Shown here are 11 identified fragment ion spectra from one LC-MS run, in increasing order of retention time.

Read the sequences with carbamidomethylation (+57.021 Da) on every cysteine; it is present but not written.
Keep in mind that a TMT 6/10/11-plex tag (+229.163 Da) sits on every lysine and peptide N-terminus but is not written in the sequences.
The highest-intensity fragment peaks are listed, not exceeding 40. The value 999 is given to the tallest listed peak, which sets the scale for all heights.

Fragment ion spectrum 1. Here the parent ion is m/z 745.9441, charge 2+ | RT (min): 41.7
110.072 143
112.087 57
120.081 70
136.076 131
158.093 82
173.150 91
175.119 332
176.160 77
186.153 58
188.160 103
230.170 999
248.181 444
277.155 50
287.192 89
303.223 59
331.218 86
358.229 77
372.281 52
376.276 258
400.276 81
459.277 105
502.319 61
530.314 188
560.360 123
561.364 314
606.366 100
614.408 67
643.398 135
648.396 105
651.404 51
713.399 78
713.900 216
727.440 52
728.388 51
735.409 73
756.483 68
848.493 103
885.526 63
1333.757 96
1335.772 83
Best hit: TQAILETEK
P(correct): 0.99
Error: -1.4 ppm
Ions assigned: 230.170 [cleaved tag] | 303.223 [a1] | 331.218 [b1] | 376.276 [y1] | 459.277 [b2] | 502.319 [a3] | 530.314 [b3] | 606.366 [y3] | 643.398 [b4] | 735.409 [y4] | 756.483 [b5] | 848.493 [y5] | 885.526 [b6]

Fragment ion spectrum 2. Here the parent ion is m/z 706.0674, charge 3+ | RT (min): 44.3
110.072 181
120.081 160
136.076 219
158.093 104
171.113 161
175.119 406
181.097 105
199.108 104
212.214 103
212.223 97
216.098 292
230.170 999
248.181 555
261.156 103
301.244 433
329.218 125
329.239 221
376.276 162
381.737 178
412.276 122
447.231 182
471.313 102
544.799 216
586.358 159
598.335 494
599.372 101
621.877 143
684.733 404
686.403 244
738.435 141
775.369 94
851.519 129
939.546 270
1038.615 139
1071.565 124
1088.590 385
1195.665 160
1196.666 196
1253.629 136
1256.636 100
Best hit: VM[Oxidation]PTQLIPNDTERK
P(correct): 0.90
Error: +1.9 ppm
Ions assigned: 230.170 [cleaved tag] | 301.244 [a1] | 329.239 [b1] | 376.276 [y1] | 381.737 [y4(2+)] | 412.276 [b2-CH4SO] | 544.799 [y7(2+)] | 684.733 [precursor-CH4SO(3+)] | 738.435 [b5-CH4SO] | 851.519 [b6-CH4SO] | 1071.565 [y7-NH3] | 1088.590 [y7]

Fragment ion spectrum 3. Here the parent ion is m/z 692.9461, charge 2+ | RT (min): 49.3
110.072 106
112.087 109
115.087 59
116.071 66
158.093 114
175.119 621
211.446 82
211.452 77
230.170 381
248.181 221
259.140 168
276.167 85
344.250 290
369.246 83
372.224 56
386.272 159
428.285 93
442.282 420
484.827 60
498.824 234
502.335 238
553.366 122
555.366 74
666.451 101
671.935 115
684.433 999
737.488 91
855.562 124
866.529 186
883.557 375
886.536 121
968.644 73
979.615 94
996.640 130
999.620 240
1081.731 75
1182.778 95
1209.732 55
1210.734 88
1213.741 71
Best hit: RLAIAEIITR
P(correct): 0.99
Error: +0.8 ppm
Ions assigned: 112.087 [R-NH3 immonium] | 158.093 [y1-NH3] | 175.119 [y1] | 230.170 [cleaved tag] | 259.140 [y2-NH3] | 276.167 [y2] | 369.246 [b5-NH3(2+)] | 372.224 [y3-NH3] | 386.272 [b1] | 442.282 [b6(2+)] | 498.824 [b7(2+)] | 502.335 [y4] | 553.366 [b3-NH3] | 555.366 [b8(2+)] | 666.451 [b4-NH3] | 684.433 [precursor-NH3(2+)] | 737.488 [b5-NH3] | 855.562 [a6] | 866.529 [b6-NH3] | 883.557 [b6] | 886.536 [y8] | 968.644 [a7] | 979.615 [b7-NH3] | 996.640 [b7] | 999.620 [y9]

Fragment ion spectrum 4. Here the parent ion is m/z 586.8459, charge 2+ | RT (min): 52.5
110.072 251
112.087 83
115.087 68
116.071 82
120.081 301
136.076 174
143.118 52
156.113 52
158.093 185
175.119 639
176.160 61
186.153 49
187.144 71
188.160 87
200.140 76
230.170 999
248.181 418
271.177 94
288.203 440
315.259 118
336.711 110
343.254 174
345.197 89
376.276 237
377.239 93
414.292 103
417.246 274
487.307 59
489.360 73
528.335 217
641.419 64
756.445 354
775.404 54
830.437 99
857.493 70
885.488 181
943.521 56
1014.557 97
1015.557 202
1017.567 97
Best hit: LANLDELR
P(correct): 0.99
Error: +0.7 ppm
Ions assigned: 112.087 [R-NH3 immonium] | 158.093 [y1-NH3] | 175.119 [y1] | 230.170 [cleaved tag] | 271.177 [y2-NH3] | 288.203 [y2] | 315.259 [a1] | 343.254 [b1] | 414.292 [b2] | 417.246 [y3] | 528.335 [b3] | 641.419 [b4] | 756.445 [b5] | 830.437 [y7] | 857.493 [a6] | 885.488 [b6]

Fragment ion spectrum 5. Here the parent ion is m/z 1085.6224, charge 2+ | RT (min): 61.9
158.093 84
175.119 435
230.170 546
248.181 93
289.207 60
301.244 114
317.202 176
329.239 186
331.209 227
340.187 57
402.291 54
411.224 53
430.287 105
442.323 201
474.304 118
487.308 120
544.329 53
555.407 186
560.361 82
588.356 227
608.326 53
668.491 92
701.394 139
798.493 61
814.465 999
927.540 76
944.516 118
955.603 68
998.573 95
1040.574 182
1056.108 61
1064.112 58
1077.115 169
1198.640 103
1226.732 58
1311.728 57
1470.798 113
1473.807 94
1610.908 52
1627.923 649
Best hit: VLLITADRDQNVELSVR
P(correct): 0.99
Error: -0.8 ppm
Ions assigned: 158.093 [y1-NH3] | 175.119 [y1] | 230.170 [cleaved tag] | 301.244 [a1] | 329.239 [b1] | 442.323 [b2] | 474.304 [y4] | 555.407 [b3] | 608.326 [y10(2+)] | 668.491 [b4] | 944.516 [y8] | 955.603 [b7] | 998.573 [b16(2+)] | 1077.115 [precursor-NH3(2+)] | 1226.732 [b9]

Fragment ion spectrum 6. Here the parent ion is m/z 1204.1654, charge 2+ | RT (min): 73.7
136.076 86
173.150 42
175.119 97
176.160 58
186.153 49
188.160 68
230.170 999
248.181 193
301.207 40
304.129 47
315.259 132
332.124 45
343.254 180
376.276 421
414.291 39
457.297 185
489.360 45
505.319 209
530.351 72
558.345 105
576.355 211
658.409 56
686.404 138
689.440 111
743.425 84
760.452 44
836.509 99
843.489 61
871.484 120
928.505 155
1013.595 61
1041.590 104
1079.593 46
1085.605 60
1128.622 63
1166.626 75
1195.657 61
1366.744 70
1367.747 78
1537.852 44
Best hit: LNTQGQGISLSNEFLAEK
P(correct): 0.99
Error: +0.1 ppm
Ions assigned: 230.170 [cleaved tag] | 315.259 [a1] | 343.254 [b1] | 376.276 [y1] | 457.297 [b2] | 505.319 [y2] | 530.351 [a3] | 558.345 [b3] | 576.355 [y3] | 658.409 [a4] | 686.404 [b4] | 689.440 [y4] | 743.425 [b5] | 836.509 [y5] | 843.489 [a6] | 871.484 [b6] | 928.505 [b7] | 1013.595 [a8] | 1041.590 [b8] | 1079.593 [y7] | 1128.622 [b9] | 1166.626 [y8] | 1195.657 [precursor-NH3(2+)] | 1366.744 [y10] | 1367.747 [y10 iso1]

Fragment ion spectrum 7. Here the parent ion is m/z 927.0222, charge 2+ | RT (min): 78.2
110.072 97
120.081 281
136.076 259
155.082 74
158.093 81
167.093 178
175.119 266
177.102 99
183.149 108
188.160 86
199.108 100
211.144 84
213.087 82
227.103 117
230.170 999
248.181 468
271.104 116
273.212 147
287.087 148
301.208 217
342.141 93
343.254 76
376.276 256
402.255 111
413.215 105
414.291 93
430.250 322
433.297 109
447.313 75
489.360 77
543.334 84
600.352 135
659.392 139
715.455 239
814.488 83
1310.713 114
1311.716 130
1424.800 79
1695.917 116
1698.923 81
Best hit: AEIGLTYIYGIGPTR
P(correct): 0.99
Error: +0.1 ppm
Ions assigned: 136.076 [Y immonium] | 158.093 [y1-NH3] | 175.119 [y1] | 230.170 [cleaved tag] | 273.212 [a1] | 301.208 [b1] | 402.255 [a2] | 413.215 [y4-NH3] | 430.250 [b2] | 543.334 [b3] | 600.352 [b4] | 814.488 [b6] | 1310.713 [b10] | 1311.716 [b10 iso1]

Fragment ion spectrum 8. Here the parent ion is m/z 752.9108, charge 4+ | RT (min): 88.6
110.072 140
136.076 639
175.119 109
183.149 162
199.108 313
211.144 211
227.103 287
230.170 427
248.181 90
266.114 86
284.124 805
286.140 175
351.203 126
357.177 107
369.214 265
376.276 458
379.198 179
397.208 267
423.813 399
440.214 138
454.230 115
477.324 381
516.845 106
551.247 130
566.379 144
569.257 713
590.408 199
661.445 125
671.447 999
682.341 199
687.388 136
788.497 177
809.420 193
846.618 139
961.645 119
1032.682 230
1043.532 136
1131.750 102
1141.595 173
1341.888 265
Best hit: SIEAGPLEDPLHEPLEEVYALTK
P(correct): 0.90
Error: -0.6 ppm
Ions assigned: 110.072 [H immonium] | 136.076 [Y immonium] | 230.170 [cleaved tag] | 376.276 [y1] | 397.208 [internal GPLE] | 477.324 [y2] | 590.408 [y3] | 661.445 [y4] | 687.388 [b5] | 809.420 [b13(2+)] | 1043.532 [b17(2+)] | 1141.595 [b9]

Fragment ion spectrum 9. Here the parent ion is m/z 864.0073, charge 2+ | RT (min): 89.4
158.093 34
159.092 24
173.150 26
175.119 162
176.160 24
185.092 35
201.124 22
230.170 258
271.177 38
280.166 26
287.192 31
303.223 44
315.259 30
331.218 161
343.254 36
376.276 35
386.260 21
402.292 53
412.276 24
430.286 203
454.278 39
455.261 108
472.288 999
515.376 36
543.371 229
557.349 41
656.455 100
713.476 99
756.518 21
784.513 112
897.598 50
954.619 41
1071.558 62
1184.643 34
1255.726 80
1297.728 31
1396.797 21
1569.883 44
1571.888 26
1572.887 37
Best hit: TVLLGALGWDPSLR
P(correct): 0.99
Error: +1.2 ppm
Ions assigned: 158.093 [y1-NH3] | 159.092 [W immonium] | 175.119 [y1] | 185.092 [internal PS] | 201.124 [internal SL] | 230.170 [cleaved tag] | 271.177 [y2-NH3] | 303.223 [a1] | 331.218 [b1] | 402.292 [a2] | 412.276 [b2-H2O] | 430.286 [b2] | 454.278 [y4-H2O] | 455.261 [y4-NH3] | 472.288 [y4] | 515.376 [a3] | 543.371 [b3] | 656.455 [b4] | 713.476 [b5] | 756.518 [a6] | 784.513 [b6] | 897.598 [b7] | 954.619 [b8] | 1071.558 [y10] | 1184.643 [y11] | 1255.726 [b10] | 1297.728 [y12] | 1396.797 [y13]

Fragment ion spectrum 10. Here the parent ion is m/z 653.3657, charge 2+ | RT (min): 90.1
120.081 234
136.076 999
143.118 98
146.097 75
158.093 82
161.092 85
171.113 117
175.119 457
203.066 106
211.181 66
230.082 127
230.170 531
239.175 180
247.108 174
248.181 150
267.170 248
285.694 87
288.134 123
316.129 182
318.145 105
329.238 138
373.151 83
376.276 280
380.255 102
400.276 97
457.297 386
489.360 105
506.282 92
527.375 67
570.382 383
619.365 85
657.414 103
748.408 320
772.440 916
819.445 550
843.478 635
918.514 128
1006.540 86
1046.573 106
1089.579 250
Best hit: FELEAVAGVAA
P(correct): 0.99
Error: -0.8 ppm
Ions assigned: 120.081 [F immonium] | 161.092 [y2] | 230.170 [cleaved tag] | 506.282 [b2] | 619.365 [b3] | 748.408 [b4] | 819.445 [b5] | 918.514 [b6] | 1046.573 [b8]

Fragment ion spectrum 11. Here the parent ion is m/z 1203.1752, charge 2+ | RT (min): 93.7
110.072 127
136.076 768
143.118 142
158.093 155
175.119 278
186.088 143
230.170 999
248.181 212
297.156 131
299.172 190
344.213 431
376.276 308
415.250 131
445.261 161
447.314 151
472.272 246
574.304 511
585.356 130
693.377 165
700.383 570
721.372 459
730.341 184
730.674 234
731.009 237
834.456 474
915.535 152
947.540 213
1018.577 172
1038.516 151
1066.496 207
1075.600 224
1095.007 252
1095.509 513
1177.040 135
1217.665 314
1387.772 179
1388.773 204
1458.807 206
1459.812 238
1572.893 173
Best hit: NTEFLLAGLPAQNVLLYGSR
P(correct): 0.99
Error: +1.7 ppm
Ions assigned: 136.076 [Y immonium] | 158.093 [y1-NH3] | 175.119 [y1] | 230.170 [cleaved tag] | 297.156 [internal PAQ] | 344.213 [b1] | 445.261 [b2] | 574.304 [b3] | 693.377 [a4] | 721.372 [b4] | 834.456 [b5] | 947.540 [b6] | 1018.577 [b7] | 1075.600 [b8] | 1217.665 [y11] | 1387.772 [y13] | 1388.773 [y13 iso1] | 1458.807 [y14] | 1459.812 [y14 iso1]

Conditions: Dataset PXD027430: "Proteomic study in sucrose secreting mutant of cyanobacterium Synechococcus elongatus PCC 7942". The origin of the sample is Synechococcus elongatus PCC 7942 = FACHB-805. Protein pellets digested with trypsin in ammonium bicarbonate/trifluoroethanol after TCEP/iodoacetamide; C18 StageTip cleanup; TMT labelling, pooled, SepPak cleanup; nanoLC C18 125 min gradient; Q Exactive HF-X, top-10 HCD. Proteins were digested with trypsin.